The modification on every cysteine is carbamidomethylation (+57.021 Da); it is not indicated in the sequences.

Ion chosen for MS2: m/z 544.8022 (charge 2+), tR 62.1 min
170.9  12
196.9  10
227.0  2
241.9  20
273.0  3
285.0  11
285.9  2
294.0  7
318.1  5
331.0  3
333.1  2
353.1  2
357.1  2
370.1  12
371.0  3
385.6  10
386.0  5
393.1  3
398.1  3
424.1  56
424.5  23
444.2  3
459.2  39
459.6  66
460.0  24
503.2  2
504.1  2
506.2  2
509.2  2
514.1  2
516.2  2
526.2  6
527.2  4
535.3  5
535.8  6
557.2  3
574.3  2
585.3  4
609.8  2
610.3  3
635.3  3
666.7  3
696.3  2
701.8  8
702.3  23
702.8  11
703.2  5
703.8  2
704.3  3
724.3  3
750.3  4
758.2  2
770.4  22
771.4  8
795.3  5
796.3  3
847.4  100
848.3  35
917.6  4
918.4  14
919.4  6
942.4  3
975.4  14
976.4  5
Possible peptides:
1. LGAPDELVFK (secure, 99%)
Mods: none; Elemental formula: C51H81N11O15; Calculated monoisotopic mass: 1087.5914 Da; Intensity explained: 56%; Bond coverage: 9 of 9; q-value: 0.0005; Neutral mass: 1087.590 Da; Stretches of unproven order: none
Marked peaks:
170.9  12 [b2]
196.9  10 [unknown]
227.0  2 [unknown]
241.9  20 [b3]
273.0  3 [unknown]
285.0  11 [unknown]
285.9  2 [unknown]
294.0  7 [y2]
318.1  5 [y5(2+)]
331.0  3 [unknown]
333.1  2 [unknown]
353.1  2 [unknown]
357.1  2 [unknown]
370.1  12 [unknown]
371.0  3 [unknown]
385.6  10 [unknown]
386.0  5 [unknown]
393.1  3 [y3]
398.1  3 [unknown]
424.1  56 [y7(2+)]
424.5  23 [unknown]
444.2  3 [unknown]
459.2  39 [unknown]
459.6  66 [y8(2+)]
460.0  24 [unknown]
503.2  2 [unknown]
504.1  2 [unknown]
506.2  2 [y4]
509.2  2 [unknown]
514.1  2 [unknown]
516.2  2 [unknown]
526.2  6 [unknown]
527.2  4 [unknown]
535.3  5 [unknown]
535.8  6 [parent-H2O(2+)]
557.2  3 [unknown]
574.3  2 [unknown]
585.3  4 [unknown]
609.8  2 [unknown]
610.3  3 [unknown]
635.3  3 [y5]
666.7  3 [unknown]
696.3  2 [b7]
701.8  8 [unknown]
702.3  23 [unknown]
702.8  11 [unknown]
703.2  5 [unknown]
703.8  2 [unknown]
704.3  3 [unknown]
724.3  3 [unknown]
750.3  4 [y6]
758.2  2 [unknown]
770.4  22 [unknown]
771.4  8 [unknown]
795.3  5 [b8]
796.3  3 [b8 M+1]
847.4  100 [y7]
848.3  35 [y7 M+1]
917.6  4 [unknown]
918.4  14 [y8]
919.4  6 [y8 M+1]
942.4  3 [b9]
975.4  14 [y9]
976.4  5 [y9 M+1]

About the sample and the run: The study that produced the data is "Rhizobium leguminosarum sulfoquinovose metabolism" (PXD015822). The sample analysed here came from Rhizobium cf. leguminosarum. The sample: material: whole cell lysate; treatment: sulfoquinovose. Proteolytic enzyme: trypsin. MS2 spectra: CID, acquired on LTQ Orbitrap Elite. Fragment m/z values are accurate only to about 0.5.